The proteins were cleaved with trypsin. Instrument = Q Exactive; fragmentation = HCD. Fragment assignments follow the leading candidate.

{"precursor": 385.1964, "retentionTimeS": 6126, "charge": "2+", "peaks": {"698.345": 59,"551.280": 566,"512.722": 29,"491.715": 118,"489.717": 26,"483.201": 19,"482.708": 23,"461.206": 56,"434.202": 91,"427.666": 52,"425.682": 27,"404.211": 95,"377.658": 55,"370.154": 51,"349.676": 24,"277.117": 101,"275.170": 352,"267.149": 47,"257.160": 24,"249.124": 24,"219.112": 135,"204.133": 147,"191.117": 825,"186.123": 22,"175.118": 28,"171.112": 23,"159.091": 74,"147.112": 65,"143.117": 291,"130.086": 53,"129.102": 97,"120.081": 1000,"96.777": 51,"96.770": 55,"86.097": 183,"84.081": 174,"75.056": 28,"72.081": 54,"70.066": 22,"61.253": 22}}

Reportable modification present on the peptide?
No, there is none to report.

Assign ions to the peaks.
84.081 = Imm-K-17 | 120.081 = Imm-F | 129.102 = y1-18 | 130.086 = y1-17 | 147.112 = y1 | 186.123 = y2-18 | 191.117 = a2 | 204.133 = y2 | 219.112 = b2 | 249.124 = int FE-28 | 257.160 = y3-18 | 275.170 = y3 | 277.117 = int FE | 349.676 = y6(2+) | 404.211 = y4 | 551.280 = y5 | 698.345 = y6

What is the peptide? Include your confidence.
AFFEAGK
Estimated confidence: 99%

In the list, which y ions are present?
y1, y2, y3, y4, y5 and y6.

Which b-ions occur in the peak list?
b2.